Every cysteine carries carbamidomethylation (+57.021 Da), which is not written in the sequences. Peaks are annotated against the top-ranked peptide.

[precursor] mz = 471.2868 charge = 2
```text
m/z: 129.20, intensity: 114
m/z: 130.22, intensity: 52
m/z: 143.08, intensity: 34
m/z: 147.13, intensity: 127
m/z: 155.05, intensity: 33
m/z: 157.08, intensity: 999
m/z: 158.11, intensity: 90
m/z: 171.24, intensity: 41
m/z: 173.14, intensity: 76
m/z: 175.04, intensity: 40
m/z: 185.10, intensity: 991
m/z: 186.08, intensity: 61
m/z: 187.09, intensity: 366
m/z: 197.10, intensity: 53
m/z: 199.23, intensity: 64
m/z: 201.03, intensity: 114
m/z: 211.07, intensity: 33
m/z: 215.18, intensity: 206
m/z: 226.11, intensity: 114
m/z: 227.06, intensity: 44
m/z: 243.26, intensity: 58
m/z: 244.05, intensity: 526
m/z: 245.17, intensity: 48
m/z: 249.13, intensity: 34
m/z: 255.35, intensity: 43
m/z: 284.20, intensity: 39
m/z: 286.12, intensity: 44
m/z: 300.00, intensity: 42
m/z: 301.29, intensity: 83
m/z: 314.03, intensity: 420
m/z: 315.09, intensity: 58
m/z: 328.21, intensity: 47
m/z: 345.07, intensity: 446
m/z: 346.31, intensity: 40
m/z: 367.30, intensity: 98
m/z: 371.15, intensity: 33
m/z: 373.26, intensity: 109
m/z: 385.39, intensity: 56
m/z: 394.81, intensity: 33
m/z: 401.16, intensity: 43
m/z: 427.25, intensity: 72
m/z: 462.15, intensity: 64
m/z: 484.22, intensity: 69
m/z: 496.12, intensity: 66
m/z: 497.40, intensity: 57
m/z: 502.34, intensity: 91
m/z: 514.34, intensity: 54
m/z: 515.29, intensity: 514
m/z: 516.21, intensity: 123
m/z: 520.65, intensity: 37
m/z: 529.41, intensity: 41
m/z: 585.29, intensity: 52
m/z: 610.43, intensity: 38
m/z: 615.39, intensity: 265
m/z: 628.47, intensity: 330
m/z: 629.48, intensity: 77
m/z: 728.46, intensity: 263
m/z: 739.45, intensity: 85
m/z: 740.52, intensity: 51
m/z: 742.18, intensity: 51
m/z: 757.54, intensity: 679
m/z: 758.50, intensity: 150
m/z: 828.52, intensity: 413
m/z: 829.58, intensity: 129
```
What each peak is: 147.13: y1 +K; 244.05: y2 +P; 345.07: y3 +T; 515.29: y5 +GI; 628.47: y6 +L; 757.54: y7 +E; 828.52: y8 +A; 185.10: b2 +LA; 314.03: b3 +E; 427.25: b4 +L; 484.22: b5 +G; 129.20: y1-18; 226.11: y2-18; 328.21: y3-17; 497.40: y5-18; 610.43: y6-18; 739.45: y7-18; 157.08: a2; 286.12: a3; 516.21: y5 isotope; 629.48: y6 isotope; 758.50: y7 isotope; 829.58: y8 isotope
Plausible peptides:
#1 LAELGITPK, almost certain, 99%
Modifications: none
Calculated mass: 940.5593 Da
Error: -0.3 ppm
Neutral mass: 940.559 Da

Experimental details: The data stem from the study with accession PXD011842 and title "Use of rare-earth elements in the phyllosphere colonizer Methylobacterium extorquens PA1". Species of origin: Methylorubrum extorquens PA1. Recorded for this sample: strain: PA1; material: bacterial cells; setting: in planta (Arabidopsis thaliana phyllosphere). The proteins were cleaved with trypsin. Which instrument and fragmentation? Orbitrap Fusion and HCD. The fragment scans are low resolution (about ±0.5 m/z).